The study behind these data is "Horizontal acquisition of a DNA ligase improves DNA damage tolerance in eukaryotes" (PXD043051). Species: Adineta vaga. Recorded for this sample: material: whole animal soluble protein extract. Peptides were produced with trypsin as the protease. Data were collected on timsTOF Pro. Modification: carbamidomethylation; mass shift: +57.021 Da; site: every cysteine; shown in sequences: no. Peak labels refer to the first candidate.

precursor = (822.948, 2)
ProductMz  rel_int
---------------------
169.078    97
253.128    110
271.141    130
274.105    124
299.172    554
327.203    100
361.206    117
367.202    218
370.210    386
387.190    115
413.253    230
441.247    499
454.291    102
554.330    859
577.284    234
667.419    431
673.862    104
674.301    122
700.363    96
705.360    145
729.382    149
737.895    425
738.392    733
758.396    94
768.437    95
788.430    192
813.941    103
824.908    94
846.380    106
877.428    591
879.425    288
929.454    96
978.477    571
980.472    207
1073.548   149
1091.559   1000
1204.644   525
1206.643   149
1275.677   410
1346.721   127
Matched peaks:
  271.14 int. QAA
  274.11 int. TGD
  299.17 b3
  361.21 y3
  370.21 b4
  387.19 int. LTGD
  413.25 a5
  441.25 b5
  554.33 b6
  577.28 y5
  667.42 b7
  673.86 y13++
  700.36 b14++
  729.38 y14-NH3++
  737.90 y14++
  738.39 y14++ M+1
  813.94 precursor-H2O++
  877.43 y8
  978.48 y9
  1073.55 y10-H2O
  1091.56 y10
  1204.64 y11
  1275.68 y12
  1346.72 y13
Proposed peptide: AVQAAILTGDKSEDVK - confident, 99%
PTMs: none
Chemical formula: C70H121N19O26
Explained intensity: 80%
Backbone bonds with an ion: 10 of 15
Observed mass: 1643.881 Da
Specificity: one end was not made by the enzyme
Residues the ladder does not order: A1-V2, G9-K11, S12-E13, V15-K16